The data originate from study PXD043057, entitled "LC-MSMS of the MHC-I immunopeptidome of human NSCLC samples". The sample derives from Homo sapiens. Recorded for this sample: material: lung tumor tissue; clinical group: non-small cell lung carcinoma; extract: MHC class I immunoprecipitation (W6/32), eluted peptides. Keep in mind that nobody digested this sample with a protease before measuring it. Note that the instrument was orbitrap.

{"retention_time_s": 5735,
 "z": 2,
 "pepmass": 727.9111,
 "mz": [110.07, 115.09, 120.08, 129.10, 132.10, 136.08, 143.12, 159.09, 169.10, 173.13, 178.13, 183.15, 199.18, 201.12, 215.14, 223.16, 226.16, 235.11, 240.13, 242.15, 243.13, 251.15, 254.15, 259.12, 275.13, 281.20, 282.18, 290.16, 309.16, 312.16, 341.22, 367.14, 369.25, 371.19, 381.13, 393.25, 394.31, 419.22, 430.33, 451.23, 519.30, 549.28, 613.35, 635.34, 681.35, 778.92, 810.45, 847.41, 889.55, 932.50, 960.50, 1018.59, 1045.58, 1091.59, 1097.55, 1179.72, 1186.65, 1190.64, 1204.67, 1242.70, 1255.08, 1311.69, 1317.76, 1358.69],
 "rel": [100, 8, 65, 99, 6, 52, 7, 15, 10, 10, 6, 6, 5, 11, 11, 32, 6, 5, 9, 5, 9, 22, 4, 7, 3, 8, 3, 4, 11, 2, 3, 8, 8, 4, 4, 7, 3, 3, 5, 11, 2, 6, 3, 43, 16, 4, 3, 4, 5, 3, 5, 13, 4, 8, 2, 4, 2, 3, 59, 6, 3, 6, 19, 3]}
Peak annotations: 132.10 y1, 889.55 y7, 1018.59 y8, 1204.67 y9, 1317.76 y10, 251.15 b2, 1097.55 b8, 549.28 b8^2+, 1186.65 y9-18, 419.22 b3-18, 223.16 a2, 110.07 immonium H, 120.08 immonium F, 159.09 immonium W
Suggested sequence: HLWEFIRDILL
Reliability: weak, 50%
Not ruled out: HLWEFIRDILI, weak, 50%
Precursor neutral mass: 1453.808 Da